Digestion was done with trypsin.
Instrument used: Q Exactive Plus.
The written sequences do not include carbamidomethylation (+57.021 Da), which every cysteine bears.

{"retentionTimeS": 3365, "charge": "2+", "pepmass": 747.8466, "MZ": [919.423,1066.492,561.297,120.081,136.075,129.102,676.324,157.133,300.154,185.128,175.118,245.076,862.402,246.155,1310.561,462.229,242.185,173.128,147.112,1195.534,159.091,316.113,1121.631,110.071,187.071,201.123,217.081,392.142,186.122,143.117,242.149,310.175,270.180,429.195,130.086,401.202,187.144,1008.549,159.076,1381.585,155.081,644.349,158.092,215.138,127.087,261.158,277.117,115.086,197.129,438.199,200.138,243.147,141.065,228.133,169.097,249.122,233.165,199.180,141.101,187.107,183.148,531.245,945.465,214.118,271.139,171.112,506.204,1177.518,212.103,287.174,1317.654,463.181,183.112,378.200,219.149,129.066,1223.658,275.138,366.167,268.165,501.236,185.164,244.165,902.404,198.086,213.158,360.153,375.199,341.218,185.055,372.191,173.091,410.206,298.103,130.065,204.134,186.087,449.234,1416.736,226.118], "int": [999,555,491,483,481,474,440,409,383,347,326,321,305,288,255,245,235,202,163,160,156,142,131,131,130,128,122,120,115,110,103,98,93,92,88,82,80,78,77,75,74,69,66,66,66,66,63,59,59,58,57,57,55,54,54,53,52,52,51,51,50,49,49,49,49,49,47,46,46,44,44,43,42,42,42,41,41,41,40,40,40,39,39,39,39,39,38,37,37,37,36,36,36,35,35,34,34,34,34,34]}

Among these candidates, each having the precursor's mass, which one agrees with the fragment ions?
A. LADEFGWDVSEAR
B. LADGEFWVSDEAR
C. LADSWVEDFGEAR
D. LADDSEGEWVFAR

(A)

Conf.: confident
Marked peaks: 175.118 -> y1 | 246.155 -> y2 | 375.199 -> y3 | 462.229 -> y4 | 561.297 -> y5 | 676.324 -> y6 | 862.402 -> y7 | 919.423 -> y8 | 1066.492 -> y9 | 1195.534 -> y10 | 1310.561 -> y11 | 1381.585 -> y12 | 185.128 -> b2 | 300.154 -> b3 | 429.195 -> b4 | 158.092 -> y1-NH3 | 902.404 -> y8-NH3 | 1177.518 -> y10-H2O | 157.133 -> a2 | 401.202 -> a4 | 159.076 -> int(AD-CO) | 169.097 -> int(VS-H2O) | 187.071 -> int(AD) | 187.107 -> int(VS) | 217.081 -> int(SE) | 245.076 -> int(DE) | 249.122 -> int(EF-CO) | 277.117 -> int(EF) | 298.103 -> int(ADE-H2O) | 316.113 -> int(ADE) | 392.142 -> int(DEF) | 463.181 -> int(ADEF) | 506.204 -> int(FGWD) | 120.081 -> Imm-F | 159.091 -> Imm-W